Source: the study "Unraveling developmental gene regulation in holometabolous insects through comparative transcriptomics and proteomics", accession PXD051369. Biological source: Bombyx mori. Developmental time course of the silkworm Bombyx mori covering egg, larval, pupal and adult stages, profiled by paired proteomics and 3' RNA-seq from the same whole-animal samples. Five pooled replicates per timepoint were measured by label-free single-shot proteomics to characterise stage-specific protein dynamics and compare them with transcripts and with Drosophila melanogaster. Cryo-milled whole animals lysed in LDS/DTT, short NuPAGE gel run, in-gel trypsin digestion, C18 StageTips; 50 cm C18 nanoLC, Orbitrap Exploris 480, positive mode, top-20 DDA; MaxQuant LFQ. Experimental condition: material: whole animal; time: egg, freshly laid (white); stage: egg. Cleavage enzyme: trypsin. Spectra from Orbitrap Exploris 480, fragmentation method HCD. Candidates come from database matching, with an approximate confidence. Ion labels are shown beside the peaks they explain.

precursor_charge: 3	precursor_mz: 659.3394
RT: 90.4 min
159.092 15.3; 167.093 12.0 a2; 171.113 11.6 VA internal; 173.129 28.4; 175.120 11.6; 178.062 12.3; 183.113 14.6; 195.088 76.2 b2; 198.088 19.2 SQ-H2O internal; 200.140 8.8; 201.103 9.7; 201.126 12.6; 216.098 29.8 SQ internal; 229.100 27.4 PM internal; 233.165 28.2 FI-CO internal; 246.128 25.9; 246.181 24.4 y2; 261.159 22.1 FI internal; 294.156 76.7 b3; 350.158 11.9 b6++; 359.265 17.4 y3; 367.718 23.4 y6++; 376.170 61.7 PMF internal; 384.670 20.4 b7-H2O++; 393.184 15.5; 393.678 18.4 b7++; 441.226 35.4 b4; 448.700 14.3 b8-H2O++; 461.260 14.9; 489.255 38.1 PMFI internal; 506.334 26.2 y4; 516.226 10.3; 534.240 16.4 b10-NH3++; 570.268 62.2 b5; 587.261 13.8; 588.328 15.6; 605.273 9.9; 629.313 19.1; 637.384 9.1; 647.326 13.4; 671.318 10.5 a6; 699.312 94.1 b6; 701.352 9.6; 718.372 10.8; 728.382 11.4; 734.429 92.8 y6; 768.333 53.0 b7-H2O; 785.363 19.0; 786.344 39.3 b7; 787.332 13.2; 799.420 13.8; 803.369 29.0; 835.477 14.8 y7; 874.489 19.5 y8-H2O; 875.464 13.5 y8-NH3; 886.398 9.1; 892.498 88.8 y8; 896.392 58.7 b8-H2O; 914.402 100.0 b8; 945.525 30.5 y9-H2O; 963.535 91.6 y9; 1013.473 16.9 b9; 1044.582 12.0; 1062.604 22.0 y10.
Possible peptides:
- GHVFEESQVAGTPMFIVK - high
Formula: C90H138N22O26S
Monoisotopic mass: 1974.9873 Da
Error: +4.6 ppm
Share of listed intensity explained: 79%
Cleavages seen: 14 of 17
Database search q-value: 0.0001
Measured neutral mass: 1974.996 Da
Order not shown by the fragments: G1-H2, P13-M14, V17-K18